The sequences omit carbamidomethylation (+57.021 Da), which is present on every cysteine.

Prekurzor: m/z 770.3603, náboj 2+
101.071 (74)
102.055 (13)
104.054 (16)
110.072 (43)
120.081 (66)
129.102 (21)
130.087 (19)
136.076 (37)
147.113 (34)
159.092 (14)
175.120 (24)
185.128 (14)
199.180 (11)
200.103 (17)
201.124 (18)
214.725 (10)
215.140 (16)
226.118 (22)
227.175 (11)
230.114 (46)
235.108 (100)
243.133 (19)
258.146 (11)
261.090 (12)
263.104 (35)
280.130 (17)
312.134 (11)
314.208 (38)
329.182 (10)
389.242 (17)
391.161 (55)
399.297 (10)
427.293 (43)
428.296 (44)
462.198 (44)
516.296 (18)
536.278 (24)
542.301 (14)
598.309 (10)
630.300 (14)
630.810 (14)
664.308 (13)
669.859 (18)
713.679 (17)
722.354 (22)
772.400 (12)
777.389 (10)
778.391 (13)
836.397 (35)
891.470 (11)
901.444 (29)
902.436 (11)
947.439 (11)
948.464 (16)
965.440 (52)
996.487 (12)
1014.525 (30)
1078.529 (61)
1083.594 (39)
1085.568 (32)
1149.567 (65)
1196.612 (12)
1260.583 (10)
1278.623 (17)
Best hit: DFQALENWM[Oxidation]LEK
Confidence: confident
Formula: C69H102N16O22S | Calculated monoisotopic mass: 1538.7075 Da | Precursor error: -1.0 ppm | Share of listed intensity explained: 61% | Cleavages seen: 9 of 11 | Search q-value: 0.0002 | Order taken from the database: D1-F2, L10-E11
Identified fragments: 235.108 a2, 101.071 Imm-Q, 120.081 Imm-F, 1149.567 y9, 1078.529 y8, 391.161 b3, 965.440 y7, 462.198 b4, 836.397 y6, 263.104 b2, 147.113 y1, 1085.568 y9-64, 1014.525 y8-64, 901.444 y7-64, 536.278 y4, 722.354 y5, 129.102 y1-18, 243.133 internal LE, 130.087 y1-17, 389.242 y3, 200.103 internal QA, 215.140 internal LE-28, 104.054 Imm-M, 630.300 y10-18^2, 185.128 internal AL, 159.092 Imm-W, 630.810 y10-17^2, 102.055 Imm-E, 772.400 y6-64, 258.146 y2-18, 947.439 y7-18, 1260.583 y10-17

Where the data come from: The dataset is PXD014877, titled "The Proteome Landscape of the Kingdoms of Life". Experimental condition: organism: Gallus gallus; fraction: high-pH fraction 7. Digestion of the proteins employed trypsin. Peptides were fragmented with HCD and the spectra were recorded on Q Exactive.